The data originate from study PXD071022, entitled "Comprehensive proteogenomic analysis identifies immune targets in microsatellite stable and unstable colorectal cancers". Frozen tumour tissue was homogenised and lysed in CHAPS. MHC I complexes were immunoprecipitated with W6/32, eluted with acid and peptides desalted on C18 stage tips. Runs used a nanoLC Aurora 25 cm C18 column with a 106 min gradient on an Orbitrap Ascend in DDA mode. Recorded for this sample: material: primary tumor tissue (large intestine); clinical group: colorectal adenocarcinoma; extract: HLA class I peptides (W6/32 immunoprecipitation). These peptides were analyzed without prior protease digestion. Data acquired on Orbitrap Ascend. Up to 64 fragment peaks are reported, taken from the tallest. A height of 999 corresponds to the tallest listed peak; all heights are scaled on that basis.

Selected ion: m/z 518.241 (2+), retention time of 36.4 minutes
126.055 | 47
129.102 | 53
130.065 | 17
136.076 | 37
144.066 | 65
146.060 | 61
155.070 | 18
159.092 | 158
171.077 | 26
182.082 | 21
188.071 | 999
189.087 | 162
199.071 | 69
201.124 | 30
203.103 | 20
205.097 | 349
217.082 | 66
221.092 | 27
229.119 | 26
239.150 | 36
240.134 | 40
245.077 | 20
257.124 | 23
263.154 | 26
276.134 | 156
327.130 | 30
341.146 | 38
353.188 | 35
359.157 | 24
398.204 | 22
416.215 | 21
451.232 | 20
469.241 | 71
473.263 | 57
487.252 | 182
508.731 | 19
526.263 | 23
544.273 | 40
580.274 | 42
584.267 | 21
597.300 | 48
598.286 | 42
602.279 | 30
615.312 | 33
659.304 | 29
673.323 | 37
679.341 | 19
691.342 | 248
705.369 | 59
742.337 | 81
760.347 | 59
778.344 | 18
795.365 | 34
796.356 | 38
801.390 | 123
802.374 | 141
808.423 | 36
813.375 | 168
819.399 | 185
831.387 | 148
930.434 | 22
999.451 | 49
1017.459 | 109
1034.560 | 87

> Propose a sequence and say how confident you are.
DTQKEGTAW - confident

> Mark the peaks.
immonium W at 159.09; a2 at 189.09; b2-18 at 199.07; y1 at 205.10; b2 at 217.08; y2 at 276.13; b3-18 at 327.13; internal EGTA at 359.16; internal KEGT at 416.22; internal TQKE at 487.25; b5-18 at 584.27; b5 at 602.28; b6 at 659.30; y6 at 691.34; b7-18 at 742.34; b7 at 760.35; y7-18 at 801.39; y7-17 at 802.37; b8-18 at 813.38; y7 at 819.40; b8 at 831.39

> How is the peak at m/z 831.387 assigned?
m/z 831.387 represents b8, namely the first 8 residues (DTQKEGTA), charge 1+.

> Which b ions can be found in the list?
b2, b5, b6, b7 and b8.

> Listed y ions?
y1, y2, y6 and y7.

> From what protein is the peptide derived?
Peroxisome proliferator-activated receptor gamma coactivator 1-beta (PPARGC1B, Q86YN6), residues 171 to 179.